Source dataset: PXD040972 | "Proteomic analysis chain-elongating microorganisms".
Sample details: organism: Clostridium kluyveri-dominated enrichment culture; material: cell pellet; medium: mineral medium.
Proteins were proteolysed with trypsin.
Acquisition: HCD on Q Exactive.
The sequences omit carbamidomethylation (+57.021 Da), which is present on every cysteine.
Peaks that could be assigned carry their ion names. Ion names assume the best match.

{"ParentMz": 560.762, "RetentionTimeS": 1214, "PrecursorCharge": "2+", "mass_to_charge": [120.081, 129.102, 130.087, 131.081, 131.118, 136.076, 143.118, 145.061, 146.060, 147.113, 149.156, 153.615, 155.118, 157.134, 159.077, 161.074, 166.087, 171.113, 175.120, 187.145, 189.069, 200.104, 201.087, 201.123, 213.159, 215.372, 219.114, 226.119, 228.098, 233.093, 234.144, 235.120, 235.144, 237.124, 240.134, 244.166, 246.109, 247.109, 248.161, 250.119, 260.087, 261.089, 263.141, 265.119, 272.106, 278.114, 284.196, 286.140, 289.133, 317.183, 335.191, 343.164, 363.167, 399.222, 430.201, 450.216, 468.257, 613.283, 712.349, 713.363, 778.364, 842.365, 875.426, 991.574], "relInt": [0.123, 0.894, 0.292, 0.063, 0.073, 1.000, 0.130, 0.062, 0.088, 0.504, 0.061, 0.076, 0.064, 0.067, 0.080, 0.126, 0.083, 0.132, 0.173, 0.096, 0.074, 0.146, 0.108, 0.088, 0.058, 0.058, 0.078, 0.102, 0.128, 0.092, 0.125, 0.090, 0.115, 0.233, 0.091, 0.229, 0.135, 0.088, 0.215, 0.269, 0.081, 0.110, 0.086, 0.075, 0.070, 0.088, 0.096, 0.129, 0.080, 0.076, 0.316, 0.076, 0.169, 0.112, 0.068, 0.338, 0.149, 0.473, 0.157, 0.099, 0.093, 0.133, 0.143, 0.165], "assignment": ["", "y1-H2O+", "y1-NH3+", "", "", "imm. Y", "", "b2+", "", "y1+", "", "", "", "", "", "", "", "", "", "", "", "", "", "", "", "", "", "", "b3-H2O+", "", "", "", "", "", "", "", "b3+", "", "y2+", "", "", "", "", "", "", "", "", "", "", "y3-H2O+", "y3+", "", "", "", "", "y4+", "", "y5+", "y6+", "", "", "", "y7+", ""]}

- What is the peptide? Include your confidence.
  SGTYVYN[+0.9840]STK
P(correct): 0.99

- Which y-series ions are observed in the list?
  y1, y2, y3, y4, y5, y6 and y7.

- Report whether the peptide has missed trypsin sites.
  No missed cleavages.

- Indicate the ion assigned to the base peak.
  The peak at m/z 136.076 belongs to imm. Y, i.e. the immonium ion of tyrosine.

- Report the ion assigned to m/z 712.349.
  m/z 712.349 corresponds to y6+, i.e. the last 6 residues (VYNSTK), charge 1+.